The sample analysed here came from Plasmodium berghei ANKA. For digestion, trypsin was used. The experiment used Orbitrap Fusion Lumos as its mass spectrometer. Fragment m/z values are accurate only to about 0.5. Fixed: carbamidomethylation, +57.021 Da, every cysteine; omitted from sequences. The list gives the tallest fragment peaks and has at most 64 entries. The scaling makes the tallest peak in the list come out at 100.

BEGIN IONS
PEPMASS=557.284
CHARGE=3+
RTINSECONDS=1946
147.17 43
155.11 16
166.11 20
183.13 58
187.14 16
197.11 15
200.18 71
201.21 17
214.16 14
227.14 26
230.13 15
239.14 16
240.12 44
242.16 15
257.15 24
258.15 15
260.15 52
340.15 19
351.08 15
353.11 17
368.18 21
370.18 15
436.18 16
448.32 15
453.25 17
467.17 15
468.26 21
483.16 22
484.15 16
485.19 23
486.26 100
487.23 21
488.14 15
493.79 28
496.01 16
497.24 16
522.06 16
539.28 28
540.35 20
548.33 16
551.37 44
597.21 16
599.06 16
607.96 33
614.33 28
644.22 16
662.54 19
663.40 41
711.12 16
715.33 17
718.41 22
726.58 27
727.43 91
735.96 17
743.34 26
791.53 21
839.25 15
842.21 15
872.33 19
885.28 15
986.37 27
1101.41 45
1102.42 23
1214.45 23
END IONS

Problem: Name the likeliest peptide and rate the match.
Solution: AQQQIDNEEKPEIK 99%

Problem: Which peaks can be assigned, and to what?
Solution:
147.17  y1 +K
260.15  y2 +I
486.26  y4 +PE
614.33  y5 +K
743.34  y6 +E
872.33  y7 +E
986.37  y8 +N
493.79  y8++
1101.41  y9 +D
1214.45  y10 +I
607.96  y10++
448.32  y11+++ +Q
735.96  y12++ +Q
200.18  b2 +AQ
242.16  y2-H2O
468.26  y4-H2O
597.21  y5-NH3
487.23  y4 iso1
1102.42  y9 iso1

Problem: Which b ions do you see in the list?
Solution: b2.

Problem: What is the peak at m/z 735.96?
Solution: The peak at m/z 735.96 comes from y12++, that is, the last 12 residues (QQIDNEEKPEIK), charge 2+.

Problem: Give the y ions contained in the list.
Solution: y1, y2, y4, y5, y6, y7, y8, y9, y10, y11 and y12.